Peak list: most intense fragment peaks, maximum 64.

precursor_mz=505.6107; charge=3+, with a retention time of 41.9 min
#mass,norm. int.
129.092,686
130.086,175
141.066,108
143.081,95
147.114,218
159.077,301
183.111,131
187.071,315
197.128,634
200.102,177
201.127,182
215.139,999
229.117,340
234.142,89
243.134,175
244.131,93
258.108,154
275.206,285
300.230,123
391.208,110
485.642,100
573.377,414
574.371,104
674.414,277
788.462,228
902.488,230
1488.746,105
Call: EILDAANNTGAAVKK - 0.99
Mods: none
Share of listed intensity explained: 66%
Backbone bonds with an ion: 7 of 14
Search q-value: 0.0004
Source protein: Small ribosomal subunit protein uS7 (rpsG, Q97SQ4)
Organism: Streptococcus pneumoniae
Measured neutral mass: 1513.810 Da
Order taken from the database: E1-I2, L3-A6, G10-V13
Peak labels:
215.139 → a2
573.377 → y6
229.117 → LD internal
187.071 → DA internal
159.077 → TG internal
275.206 → y2
674.414 → y7
902.488 → y9
788.462 → y8
147.114 → y1
200.102 → GAA internal
130.086 → y1-NH3
243.134 → b2
258.108 → DAA internal
141.066 → TG-H2O internal
143.081 → AA internal

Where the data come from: Biological source: Streptococcus pneumoniae TIGR4. The sample: strain: TIGR4; material: purified 70S ribosome; genotype: wild type; extract: in-gel trypsin digest, three gel slices. Digest: trypsin. Spectrometer: Q Exactive HF.